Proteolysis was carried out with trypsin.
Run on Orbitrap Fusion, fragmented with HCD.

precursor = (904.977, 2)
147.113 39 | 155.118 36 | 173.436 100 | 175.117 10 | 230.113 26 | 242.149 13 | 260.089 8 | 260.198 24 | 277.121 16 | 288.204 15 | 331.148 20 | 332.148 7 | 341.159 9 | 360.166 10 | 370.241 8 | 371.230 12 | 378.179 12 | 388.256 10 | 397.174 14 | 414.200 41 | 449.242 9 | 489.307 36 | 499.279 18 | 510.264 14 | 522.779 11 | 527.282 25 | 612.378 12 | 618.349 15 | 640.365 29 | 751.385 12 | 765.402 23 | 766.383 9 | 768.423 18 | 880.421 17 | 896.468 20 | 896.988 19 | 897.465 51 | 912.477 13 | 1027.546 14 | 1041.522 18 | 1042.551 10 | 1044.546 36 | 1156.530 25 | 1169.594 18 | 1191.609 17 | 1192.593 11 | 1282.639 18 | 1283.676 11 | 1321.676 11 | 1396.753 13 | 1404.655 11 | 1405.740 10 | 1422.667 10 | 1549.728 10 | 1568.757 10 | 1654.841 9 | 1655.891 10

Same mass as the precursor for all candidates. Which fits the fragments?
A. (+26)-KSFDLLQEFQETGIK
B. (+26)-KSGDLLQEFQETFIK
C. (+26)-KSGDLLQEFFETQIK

Candidate C. Ion matches (b and y): 6 for A, 18 for B and 22 for C.

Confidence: 90%
Fragment matches:
897.47: b8
414.20: b4
147.11: y1
1044.55: b9
155.12: b1
489.31: y4
640.37: b6
230.11: internal-TQ
527.28: b5
260.20: y2
765.40: y6
896.47: p-NH3(2+)
1041.52: y8
768.42: b7
1169.59: y9
1191.61: b10
277.12: internal-EF
618.35: y5
510.26: b5-NH3
397.17: b4-NH3
242.15: b2
912.48: y7
371.23: y3-NH3
751.39: b7-NH3
1404.66: b12-NH3
522.78: b9(2+)
1549.73: b13
388.26: y3
766.38: b13-H2O(2+)
1654.84: y14
449.24: b8(2+)
260.09: internal-SGD